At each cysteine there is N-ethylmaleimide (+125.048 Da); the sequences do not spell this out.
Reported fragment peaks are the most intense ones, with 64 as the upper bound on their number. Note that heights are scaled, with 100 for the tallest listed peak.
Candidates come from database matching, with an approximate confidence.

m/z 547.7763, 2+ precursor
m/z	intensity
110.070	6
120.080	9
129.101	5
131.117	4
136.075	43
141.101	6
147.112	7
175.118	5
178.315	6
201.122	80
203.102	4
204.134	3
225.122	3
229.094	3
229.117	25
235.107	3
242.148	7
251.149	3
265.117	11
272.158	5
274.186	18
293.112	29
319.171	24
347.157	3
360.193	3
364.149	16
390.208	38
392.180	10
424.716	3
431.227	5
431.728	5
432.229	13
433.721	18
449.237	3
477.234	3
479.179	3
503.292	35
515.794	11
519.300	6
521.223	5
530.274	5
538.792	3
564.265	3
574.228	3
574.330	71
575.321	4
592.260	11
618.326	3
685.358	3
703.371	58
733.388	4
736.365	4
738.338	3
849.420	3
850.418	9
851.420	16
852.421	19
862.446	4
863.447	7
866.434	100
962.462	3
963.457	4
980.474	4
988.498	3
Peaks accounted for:
y1 +R: 175.118
y3 +GS: 319.171
y4 +A: 390.208
y5 +I: 503.292
y6 +A: 574.330
y7 +E: 703.371
y8 +Y: 866.434
y8++: 433.721
b2 +DI: 229.117
b3 +Y: 392.180
b4 +E: 521.223
b5 +A: 592.260
y7-H2O: 685.358
y8-H2O++: 424.716
a2: 201.122
a5: 564.265
internal IAG: 242.148
internal YE-CO: 265.117
internal YE: 293.112
internal YEA: 364.149
internal IYEA: 477.234
immonium Y: 136.075
Best match: DIYEAIAGSR
Confidence in the match: 0.99
Competing matches: none found
Chemical formula: C47H75N13O17; Matched intensity: 72%; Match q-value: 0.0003; Residues whose order the peaks leave open: D1-I2, G8-S9

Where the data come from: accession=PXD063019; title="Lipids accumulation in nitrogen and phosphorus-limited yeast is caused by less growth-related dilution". The study covers Yarrowia lipolytica and Rhodotorula toruloides. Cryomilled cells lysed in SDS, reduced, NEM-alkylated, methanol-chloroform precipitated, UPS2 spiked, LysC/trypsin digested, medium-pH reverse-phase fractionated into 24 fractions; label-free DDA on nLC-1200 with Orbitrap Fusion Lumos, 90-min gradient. Protease: trypsin. Tandem mass spectra were obtained by HCD.